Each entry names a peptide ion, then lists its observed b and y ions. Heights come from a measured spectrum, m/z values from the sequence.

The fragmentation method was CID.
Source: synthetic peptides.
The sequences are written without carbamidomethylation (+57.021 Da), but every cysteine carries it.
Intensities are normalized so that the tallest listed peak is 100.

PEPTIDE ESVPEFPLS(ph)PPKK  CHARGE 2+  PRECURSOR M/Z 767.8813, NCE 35
(275.208, 1.0) = y_2; (372.261, 1.0) = y_3; (375.202, 2.0) = y_6++; (469.313, 50.0) = y_4; (497.262, 2.0) = y_8++; (542.246, 3.0) = b_5
(561.783, 22.0) = y_9++; (610.310, 100.0) = y_10++; (636.312, 6.0) = y_5; (659.844, 8.0) = y_11++; (689.314, 4.0) = b_6; (694.828, 4.0) = b_12++
(703.360, 5.0) = y_12++; (749.396, 26.0) = y_6; (846.448, 28.0) = y_7; (993.517, 10.0) = y_8; (1066.449, 1.0) = b_9; (1122.559, 1.0) = y_9
(1219.612, 9.0) = y_10; (1388.650, 3.0) = b_12

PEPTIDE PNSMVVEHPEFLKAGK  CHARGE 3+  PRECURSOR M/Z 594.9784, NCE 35
(212.103, 12.0) = b_2; (258.679, 2.0) = y_5++; (275.171, 2.0) = y_3; (299.135, 6.0) = b_3; (403.266, 2.0) = y_4; (430.175, 4.0) = b_4
(445.261, 24.0) = y_8++; (447.711, 11.0) = b_8++; (496.237, 5.0) = b_9++; (513.790, 9.0) = y_9++; (516.350, 3.0) = y_5; (529.244, 13.0) = b_5
(560.758, 10.0) = b_10++; (578.311, 11.0) = y_10++; (628.312, 30.0) = b_6; (634.292, 3.0) = b_11++; (663.419, 6.0) = y_6; (677.380, 44.0) = y_12++
(742.900, 22.0) = y_13++; (754.882, 4.0) = b_13++; (757.355, 10.0) = b_7; (786.416, 100.0) = y_14++; (790.401, 6.0) = b_14++; (792.461, 4.0) = y_7
(818.911, 10.0) = b_15++; (843.438, 46.0) = y_15++; (889.514, 18.0) = y_8; (894.414, 8.0) = b_8; (1026.573, 3.0) = y_9

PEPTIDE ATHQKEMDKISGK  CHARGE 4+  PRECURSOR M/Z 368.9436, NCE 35
(147.113, 2.0) = y_1; (173.092, 6.0) = b_2; (202.629, 9.0) = y_4++; (204.134, 3.0) = y_2; (266.676, 7.0) = y_5++; (283.656, 2.0) = b_5++
(291.166, 35.0) = y_3; (303.157, 1.0) = y_8+++; (310.151, 4.0) = b_3; (324.190, 2.0) = y_6++; (345.855, 3.0) = y_9+++; (348.177, 5.0) = b_6++
(357.175, 2.0) = b_9+++; (388.541, 13.0) = y_10+++; (389.710, 13.0) = y_7++; (394.869, 8.0) = b_10+++; (404.250, 8.0) = y_4; (423.880, 1.0) = b_11+++
(434.227, 100.0) = y_11+++; (438.210, 3.0) = b_4; (442.887, 3.0) = b_12+++; (454.231, 5.0) = y_8++; (467.910, 50.0) = y_12+++; (471.211, 49.0) = b_8++
(518.279, 2.0) = y_9++; (532.345, 1.0) = y_5; (535.258, 23.0) = b_9++; (566.305, 2.0) = b_5; (582.308, 3.0) = y_10++; (647.372, 1.0) = y_6
(941.415, 1.0) = b_8

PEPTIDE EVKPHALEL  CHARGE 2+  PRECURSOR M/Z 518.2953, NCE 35
(229.118, 4.7) = b_2; (261.145, 23.3) = y_2; (357.213, 2.3) = b_3; (374.229, 16.3) = y_3; (388.227, 7.0) = b_7++; (404.240, 9.3) = y_7++
(445.266, 14.0) = y_4; (452.748, 100.0) = b_8++; (454.266, 48.8) = b_4; (582.325, 4.7) = y_5; (591.325, 9.3) = b_5; (662.362, 9.3) = b_6
(679.377, 46.5) = y_6; (775.446, 34.9) = b_7; (807.472, 25.6) = y_7; (904.489, 4.7) = b_8

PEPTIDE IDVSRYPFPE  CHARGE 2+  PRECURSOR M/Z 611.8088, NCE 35
(229.118, 4.0) = b_2; (245.113, 49.0) = y_2; (328.187, 2.0) = b_3; (392.182, 3.0) = y_3; (415.219, 1.0) = b_4; (489.234, 14.0) = y_4
(497.753, 19.0) = y_8++; (538.282, 14.0) = b_9++; (571.320, 9.0) = b_5; (652.298, 9.0) = y_5; (734.383, 20.0) = b_6; (808.399, 5.0) = y_6
(831.436, 4.0) = b_7; (895.431, 16.0) = y_7; (978.504, 100.0) = b_8; (994.499, 12.0) = y_8; (1109.526, 3.0) = y_9

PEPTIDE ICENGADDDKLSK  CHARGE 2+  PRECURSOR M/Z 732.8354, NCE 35
(234.145, 8.0) = y_2; (274.122, 21.0) = b_2; (347.229, 13.0) = y_3; (403.165, 11.0) = b_3; (474.735, 2.0) = y_9++; (475.324, 25.0) = y_4
(517.208, 6.0) = b_4; (531.757, 6.0) = y_10++; (574.229, 3.0) = b_5; (590.351, 26.0) = y_5; (596.278, 17.0) = y_11++; (645.266, 5.0) = b_6
(659.783, 7.0) = b_12++; (676.293, 100.0) = y_12++; (705.378, 30.0) = y_6; (760.293, 8.0) = b_7; (820.405, 30.0) = y_7; (875.320, 10.0) = b_8
(891.442, 15.0) = y_8; (948.463, 40.0) = y_9; (990.347, 17.0) = b_9; (1062.506, 49.0) = y_10; (1118.442, 10.0) = b_10; (1191.549, 55.0) = y_11
(1231.526, 20.0) = b_11; (1318.558, 12.0) = b_12; (1351.579, 2.0) = y_12